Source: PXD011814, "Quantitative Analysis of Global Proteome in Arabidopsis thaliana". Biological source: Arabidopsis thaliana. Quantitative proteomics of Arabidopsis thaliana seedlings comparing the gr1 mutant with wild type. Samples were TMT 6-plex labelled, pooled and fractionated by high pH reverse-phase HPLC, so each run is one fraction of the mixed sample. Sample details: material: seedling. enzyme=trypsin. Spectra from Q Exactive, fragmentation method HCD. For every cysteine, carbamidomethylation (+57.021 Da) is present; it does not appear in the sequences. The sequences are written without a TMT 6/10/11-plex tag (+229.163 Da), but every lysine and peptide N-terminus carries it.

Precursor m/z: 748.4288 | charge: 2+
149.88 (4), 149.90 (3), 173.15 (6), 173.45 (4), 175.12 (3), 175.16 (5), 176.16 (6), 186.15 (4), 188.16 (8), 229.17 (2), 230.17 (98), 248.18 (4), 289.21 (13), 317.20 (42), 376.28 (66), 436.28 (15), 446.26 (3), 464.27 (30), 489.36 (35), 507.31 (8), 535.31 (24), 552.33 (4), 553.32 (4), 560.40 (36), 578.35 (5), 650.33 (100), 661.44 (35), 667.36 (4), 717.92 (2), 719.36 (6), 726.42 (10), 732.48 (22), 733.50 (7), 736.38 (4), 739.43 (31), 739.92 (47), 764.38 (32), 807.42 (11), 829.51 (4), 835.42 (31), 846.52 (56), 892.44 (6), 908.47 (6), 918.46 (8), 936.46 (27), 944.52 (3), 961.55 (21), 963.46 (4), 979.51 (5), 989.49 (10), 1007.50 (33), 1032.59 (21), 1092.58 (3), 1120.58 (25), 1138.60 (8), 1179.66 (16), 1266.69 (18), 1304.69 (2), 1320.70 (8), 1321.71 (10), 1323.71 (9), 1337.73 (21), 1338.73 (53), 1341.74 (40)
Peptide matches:
  SFADNATALK: secure
Modified residues: only the fixed ones
Error: -1.2 ppm
Share of listed intensity explained: 77%
Neutral mass: 1494.843 Da
Order not fixed by the main ion series: none
Peak annotations:
149.88 4 ?
149.90 3 ?
173.15 6 ?
173.45 4 ?
175.12 3 ?
175.16 5 ?
176.16 6 ?
186.15 4 ?
188.16 8 ?
229.17 2 ?
230.17 98 cleaved tag
248.18 4 ?
289.21 13 a1
317.20 42 b1
376.28 66 y1
436.28 15 a2
446.26 3 b2-H2O
464.27 30 b2
489.36 35 y2
507.31 8 a3
535.31 24 b3
552.33 4 ?
553.32 4 ?
560.40 36 y3
578.35 5 ?
650.33 100 b4
661.44 35 y4
667.36 4 ?
717.92 2 ?
719.36 6 ?
726.42 10 ?
732.48 22 y5
733.50 7 ?
736.38 4 a5
739.43 31 parent-H2O²⁺
739.92 47 parent-NH3²⁺
764.38 32 b5
807.42 11 a6
829.51 4 ?
835.42 31 b6
846.52 56 y6
892.44 6 ?
908.47 6 a7
918.46 8 b7-H2O
936.46 27 b7
944.52 3 y7-NH3
961.55 21 y7
963.46 4 ?
979.51 5 a8
989.49 10 b8-H2O
1007.50 33 b8
1032.59 21 y8
1092.58 3 a9
1120.58 25 b9
1138.60 8 ?
1179.66 16 y9
1266.69 18 ?
1304.69 2 ?
1320.70 8 ?
1321.71 10 ?
1323.71 9 ?
1337.73 21 ?
1338.73 53 ?
1341.74 40 ?